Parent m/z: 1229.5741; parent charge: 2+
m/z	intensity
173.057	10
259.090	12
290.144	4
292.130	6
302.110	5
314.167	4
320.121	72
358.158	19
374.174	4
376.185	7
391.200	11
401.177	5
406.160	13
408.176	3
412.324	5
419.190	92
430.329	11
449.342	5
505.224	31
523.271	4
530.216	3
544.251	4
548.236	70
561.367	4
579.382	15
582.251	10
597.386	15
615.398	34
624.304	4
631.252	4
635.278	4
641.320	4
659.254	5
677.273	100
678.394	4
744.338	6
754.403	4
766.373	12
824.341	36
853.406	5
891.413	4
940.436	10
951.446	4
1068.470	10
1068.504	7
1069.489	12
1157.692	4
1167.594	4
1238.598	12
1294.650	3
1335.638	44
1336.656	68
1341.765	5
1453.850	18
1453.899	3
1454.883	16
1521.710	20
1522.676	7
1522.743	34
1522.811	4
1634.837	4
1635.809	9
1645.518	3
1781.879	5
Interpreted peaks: 173.057 (b(1)), 259.090 (int. EE), 290.144 (y(2)), 292.130 (a(2)), 302.110 (b(2)-H2O), 320.121 (b(2)), 358.158 (int. VEE), 376.185 (int. FVE), 391.200 (a(3)), 401.177 (b(3)-H2O), 406.160 (int. EEF), 419.190 (b(3)), 505.224 (int. FVEE), 530.216 (b(4)-H2O), 548.236 (b(4)), 582.251 (y(4)), 677.273 (b(5)), 766.373 (y(6)), 824.341 (b(6)), 853.406 (y(7)), 940.436 (y(8)), 1068.504 (y(9)), 1238.598 (y(11)), 1335.638 (y(12)), 1521.710 (y(13)), 1634.837 (y(14)), 1781.879 (y(15))
Putative peptide: (carb)-EFVEEFIWPAVQSSALYEDR [90%]
Modified residues: carbamylation on the N-terminus; Precursor mass error: -6.2 ppm; Intensity explained: 64%; Organism: Rattus norvegicus; Measured neutral mass: 2457.134 Da; Residues whose order the peaks leave open: A10-V11, A15-L16, Y17-E18, D19-R20

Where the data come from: Taxonomy: Rattus norvegicus. Experimental condition: strain: Sprague-Dawley; material: liver tissue. The protein sample was treated with trypsin for digestion. Instrument: impact II.